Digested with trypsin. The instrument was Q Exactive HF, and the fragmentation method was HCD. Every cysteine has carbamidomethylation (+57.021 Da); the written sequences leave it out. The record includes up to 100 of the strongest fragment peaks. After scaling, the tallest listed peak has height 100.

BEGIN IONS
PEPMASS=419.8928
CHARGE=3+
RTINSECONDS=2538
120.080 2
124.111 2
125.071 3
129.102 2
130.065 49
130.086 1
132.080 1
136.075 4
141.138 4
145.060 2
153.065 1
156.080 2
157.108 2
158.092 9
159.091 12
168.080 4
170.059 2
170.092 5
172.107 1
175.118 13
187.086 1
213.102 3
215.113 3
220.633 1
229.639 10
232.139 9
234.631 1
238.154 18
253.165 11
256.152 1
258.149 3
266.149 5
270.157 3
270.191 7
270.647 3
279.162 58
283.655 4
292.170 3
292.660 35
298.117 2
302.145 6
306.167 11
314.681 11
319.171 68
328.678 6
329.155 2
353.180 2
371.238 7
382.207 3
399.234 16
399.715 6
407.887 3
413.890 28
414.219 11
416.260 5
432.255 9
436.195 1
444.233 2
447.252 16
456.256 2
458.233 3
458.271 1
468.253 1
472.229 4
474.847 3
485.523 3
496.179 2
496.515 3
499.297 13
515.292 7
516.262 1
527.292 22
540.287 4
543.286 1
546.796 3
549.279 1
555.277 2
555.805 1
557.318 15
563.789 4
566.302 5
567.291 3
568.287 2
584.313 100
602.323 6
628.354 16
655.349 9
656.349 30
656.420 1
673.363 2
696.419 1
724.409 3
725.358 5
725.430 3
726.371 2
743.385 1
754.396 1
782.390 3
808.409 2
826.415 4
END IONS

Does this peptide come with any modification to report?
Affirmative: dehydration on T7.

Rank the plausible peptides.
LREWAST[Dehydrated]LSGR, probability 90%

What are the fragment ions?
145.060,int(SG)
157.108,y(1)-H2O
158.092,y(1)-NH3
159.091,immonium W
175.118,y(1)
215.113,y(2)-NH3
232.139,y(2)
253.165,b(2)-NH3
258.149,y(5)++
270.191,b(2)
292.660,y(6)-H2O++
302.145,y(3)-NH3
319.171,y(3)
328.678,b(5)++
371.238,a(3)
382.207,b(3)-NH3
399.234,b(3)
413.890,precursor-H2O+++
414.219,precursor-NH3+++
432.255,y(4)
472.229,int(REW)
515.292,y(5)
563.789,y(10)-H2O++
568.287,b(4)-NH3
584.313,y(6)-H2O
602.323,y(6)
628.354,a(5)
655.349,y(7)-H2O
656.349,b(5)
673.363,y(7)
743.385,b(6)
808.409,b(7)-H2O
826.415,b(7)

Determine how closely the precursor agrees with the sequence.
Theory gives m/z 419.8948; the error is then -4.8 ppm.